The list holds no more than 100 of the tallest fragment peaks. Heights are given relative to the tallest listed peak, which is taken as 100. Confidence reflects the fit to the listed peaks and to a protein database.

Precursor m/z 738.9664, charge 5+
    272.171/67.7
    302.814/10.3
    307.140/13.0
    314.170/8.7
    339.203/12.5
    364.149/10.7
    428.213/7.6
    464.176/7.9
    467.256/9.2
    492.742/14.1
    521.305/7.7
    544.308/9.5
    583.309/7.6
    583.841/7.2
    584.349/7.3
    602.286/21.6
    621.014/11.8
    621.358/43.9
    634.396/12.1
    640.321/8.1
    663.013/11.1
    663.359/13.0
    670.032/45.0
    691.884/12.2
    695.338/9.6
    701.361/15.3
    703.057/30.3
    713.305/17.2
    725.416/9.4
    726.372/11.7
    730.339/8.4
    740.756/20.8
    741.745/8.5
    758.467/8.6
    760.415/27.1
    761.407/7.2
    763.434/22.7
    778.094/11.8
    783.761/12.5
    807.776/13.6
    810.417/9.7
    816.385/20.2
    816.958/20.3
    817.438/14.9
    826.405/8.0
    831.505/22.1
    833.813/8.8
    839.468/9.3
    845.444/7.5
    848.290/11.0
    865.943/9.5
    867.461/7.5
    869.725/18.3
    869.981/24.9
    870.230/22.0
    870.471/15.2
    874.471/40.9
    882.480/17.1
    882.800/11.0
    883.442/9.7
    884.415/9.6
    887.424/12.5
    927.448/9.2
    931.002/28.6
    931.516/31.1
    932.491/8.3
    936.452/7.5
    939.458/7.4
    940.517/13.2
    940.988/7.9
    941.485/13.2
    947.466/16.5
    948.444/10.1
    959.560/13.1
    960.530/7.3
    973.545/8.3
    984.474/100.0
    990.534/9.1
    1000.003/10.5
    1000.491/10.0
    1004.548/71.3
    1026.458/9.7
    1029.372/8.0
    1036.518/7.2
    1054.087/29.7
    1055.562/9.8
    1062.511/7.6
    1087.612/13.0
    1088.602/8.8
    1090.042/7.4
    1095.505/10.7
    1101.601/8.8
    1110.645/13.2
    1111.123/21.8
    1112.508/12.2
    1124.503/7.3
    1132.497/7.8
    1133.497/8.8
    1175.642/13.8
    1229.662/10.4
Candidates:
1) GGGYESEDAYQNAELVFLDIHNIHVMRESLRK (prob. 0.90)
Modifications: none
Calculated mass: 3689.7896 Da
Error: +1.6 ppm
Intensity explained: 29%
Backbone bonds with an ion: 12 of 31
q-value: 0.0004
Source protein: Phosphatidylinositol-3,5-bisphosphate 3-phosphatase MTMR2 (Mtmr2, Q9Z2D1)
Precursor neutral mass: 3689.796 Da
Ion assignments: 691.884 -> y11^2, 760.415 -> y12^2, 816.958 -> y13^2, 874.471 -> y14^2, 583.309 -> y14^3, 931.002 -> y15^2, 621.014 -> y15^3, 1004.548 -> y16^2, 670.032 -> y16^3, 1054.087 -> y17^2, 703.057 -> y17^3, 1110.645 -> y18^2, 740.756 -> y18^3, 783.761 -> y19^3, 845.444 -> y21^3, 464.176 -> b5, 1029.372 -> b10, 865.943 -> y14-NH3^2, 1101.601 -> y18-H2O^2, 848.290 -> b9-H2O, 314.170 -> internal-AEL, 428.213 -> internal-NAEL

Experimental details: The sample was prepared from Mus musculus. The sample: strain: NRAS-mutated mouse melanoma cells; material: cultured melanoma cells; medium: HAM F-12 with 10% fetal bovine serum; extract: anti-ARAF immunoprecipitation, on-bead tryptic digest. Enzyme: trypsin. The instrument was Q Exactive HF-X, and the fragmentation method was HCD.